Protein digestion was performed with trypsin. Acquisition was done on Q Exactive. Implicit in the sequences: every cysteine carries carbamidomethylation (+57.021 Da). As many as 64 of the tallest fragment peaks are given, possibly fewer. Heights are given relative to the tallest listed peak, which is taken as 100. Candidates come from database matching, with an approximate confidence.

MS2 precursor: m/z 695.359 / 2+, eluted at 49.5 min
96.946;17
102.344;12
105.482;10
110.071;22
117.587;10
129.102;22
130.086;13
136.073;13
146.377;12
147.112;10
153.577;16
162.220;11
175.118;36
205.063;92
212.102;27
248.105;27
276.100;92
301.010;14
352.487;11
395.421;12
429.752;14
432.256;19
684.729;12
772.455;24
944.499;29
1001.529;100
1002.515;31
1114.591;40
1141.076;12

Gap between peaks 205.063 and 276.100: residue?
A residue mass of 71.037, that of alanine (A), matches the observed gap of 71.037.

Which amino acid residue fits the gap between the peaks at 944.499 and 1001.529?
Observed difference: 57.030. Matching residue: glycine (G). Residue mass: 57.021.

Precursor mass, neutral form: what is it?
Evaluating 2 × (m/z − 1.00728) gives 1388.703 Da.

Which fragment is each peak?
* 175.118 = y1
* 205.063 = b2
* 212.102 = b3-CH4SO
* 248.105 = a3
* 276.100 = b3
* 432.256 = y4
* 772.455 = y7
* 944.499 = y9
* 1001.529 = y10

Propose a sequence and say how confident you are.
M(ox)GAIGGDIVQGVTR
Confidence in the match: 0.99

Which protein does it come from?
Putative NAD-dependent epimerase/dehydratase (NITMOv2_3486, A0A0K2GFZ6), residues 264 to 277.

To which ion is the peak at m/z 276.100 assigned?
m/z 276.100 corresponds to b3, i.e. the first 3 residues (MGA), charge 1+.

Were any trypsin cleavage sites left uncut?
No missed cleavages.